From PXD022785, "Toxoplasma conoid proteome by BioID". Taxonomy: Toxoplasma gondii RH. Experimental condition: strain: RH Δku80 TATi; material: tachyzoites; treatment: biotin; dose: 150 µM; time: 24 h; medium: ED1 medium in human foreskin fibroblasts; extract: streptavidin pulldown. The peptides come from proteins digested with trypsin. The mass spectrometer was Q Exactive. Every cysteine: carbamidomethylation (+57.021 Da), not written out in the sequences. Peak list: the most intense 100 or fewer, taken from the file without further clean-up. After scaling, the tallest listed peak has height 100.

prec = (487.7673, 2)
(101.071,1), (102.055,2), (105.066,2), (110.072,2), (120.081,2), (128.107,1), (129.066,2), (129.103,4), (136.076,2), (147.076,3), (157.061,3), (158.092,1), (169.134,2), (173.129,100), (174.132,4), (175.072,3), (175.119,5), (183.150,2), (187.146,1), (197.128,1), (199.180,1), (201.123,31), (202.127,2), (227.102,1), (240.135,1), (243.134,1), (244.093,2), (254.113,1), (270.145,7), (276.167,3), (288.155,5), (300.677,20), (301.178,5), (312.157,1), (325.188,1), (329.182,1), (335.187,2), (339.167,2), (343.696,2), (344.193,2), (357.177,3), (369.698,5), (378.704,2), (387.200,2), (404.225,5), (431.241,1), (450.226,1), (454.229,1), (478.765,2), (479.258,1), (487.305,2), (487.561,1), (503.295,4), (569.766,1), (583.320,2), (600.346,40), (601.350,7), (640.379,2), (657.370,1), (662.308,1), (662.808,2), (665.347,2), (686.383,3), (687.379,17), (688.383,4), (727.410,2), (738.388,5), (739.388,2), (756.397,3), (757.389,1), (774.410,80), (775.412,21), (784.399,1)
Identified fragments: 175.119 y1 +R | 276.167 y2 +T | 404.225 y3 +Q | 503.295 y4 +V | 600.346 y5 +P | 300.677 y5 2+ | 687.379 y6 +S | 344.193 y6 2+ | 774.410 y7 +S | 201.123 b2 +SL | 288.155 b3 +S | 158.092 y1-NH3 | 387.200 y3-NH3 | 583.320 y5-NH3 | 335.187 y6-H2O 2+ | 756.397 y7-H2O | 757.389 y7-NH3 | 378.704 y7-H2O 2+ | 270.145 b3-H2O | 357.177 b4-H2O | 454.229 b5-H2O | 173.129 a2 | 478.765 parent-H2O 2+ | 479.258 parent-NH3 2+ | 147.076 SS-CO internal | 157.061 SS-H2O internal | 169.134 PV-CO internal | 175.072 SS internal | 197.128 PV internal | 325.188 PVQ internal | 329.182 VQT internal | 101.071 imm. Q | 174.132 a2 isotope | 202.127 b2 isotope | 301.178 y5 2+ isotope | 601.350 y5 isotope | 688.383 y6 isotope | 775.412 y7 isotope
Candidate: SLSSPVQTR (0.99)
Formula: C40H71N13O15
Monoisotopic mass: 973.5193 Da
Bond coverage: 7 of 8
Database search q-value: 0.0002
Protein match: High molecularmass nuclear antigen, putative (BN1205_025250, B9Q5E6)
Protein positions: 180-188
Protein's organism: Toxoplasma gondii